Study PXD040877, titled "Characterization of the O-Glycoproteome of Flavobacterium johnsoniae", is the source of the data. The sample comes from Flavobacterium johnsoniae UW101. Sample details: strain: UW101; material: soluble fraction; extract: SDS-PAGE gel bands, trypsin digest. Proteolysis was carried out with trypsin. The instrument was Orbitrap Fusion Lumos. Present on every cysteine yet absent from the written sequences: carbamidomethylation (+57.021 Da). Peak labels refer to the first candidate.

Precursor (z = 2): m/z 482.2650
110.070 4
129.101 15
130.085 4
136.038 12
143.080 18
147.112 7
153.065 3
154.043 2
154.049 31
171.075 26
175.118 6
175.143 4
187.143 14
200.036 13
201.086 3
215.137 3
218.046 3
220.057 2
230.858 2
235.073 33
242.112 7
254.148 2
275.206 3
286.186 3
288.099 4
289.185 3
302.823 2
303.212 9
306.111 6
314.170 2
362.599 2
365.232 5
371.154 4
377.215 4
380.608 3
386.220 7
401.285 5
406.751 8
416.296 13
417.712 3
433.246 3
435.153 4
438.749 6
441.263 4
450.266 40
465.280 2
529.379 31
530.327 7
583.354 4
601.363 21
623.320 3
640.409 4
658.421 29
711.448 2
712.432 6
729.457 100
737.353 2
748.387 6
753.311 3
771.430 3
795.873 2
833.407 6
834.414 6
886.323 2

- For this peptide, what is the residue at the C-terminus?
  The residue is lysine (K).

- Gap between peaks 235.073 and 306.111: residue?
  Peak-to-peak difference 71.038; matches alanine (A), residue mass 71.037.

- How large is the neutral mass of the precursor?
  Neutral mass = 2 × (m/z − 1.00728) = 962.515 Da.

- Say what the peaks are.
  147.11 -> y1 | 303.21 -> y2 | 416.30 -> y3 | 529.38 -> y4 | 658.42 -> y5 | 729.46 -> y6 | 365.23 -> y6^2 | 438.75 -> y7^2 | 235.07 -> b2 | 306.11 -> b3 | 435.15 -> b4 | 129.10 -> y1-H2O | 130.09 -> y1-NH3 | 286.19 -> y2-NH3 | 640.41 -> y5-H2O | 711.45 -> y6-H2O | 712.43 -> y6-NH3 | 406.75 -> y7-CH4SO^2 | 171.08 -> b2-CH4SO | 242.11 -> b3-CH4SO | 288.10 -> b3-H2O | 371.15 -> b4-CH4SO | 450.27 -> prec-CH4SO^2 | 201.09 -> internal AE | 314.17 -> internal AEL

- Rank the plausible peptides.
  SM[Oxidation]AELIRK
Reliability: confident

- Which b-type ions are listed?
  b2, b3 and b4.

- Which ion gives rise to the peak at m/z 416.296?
  That's y3 at m/z 416.296, in other words the last 3 residues (IRK), charge 1+.

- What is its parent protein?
  GumN family protein (Fjoh_0812, A5FLS8), residues 245 to 252.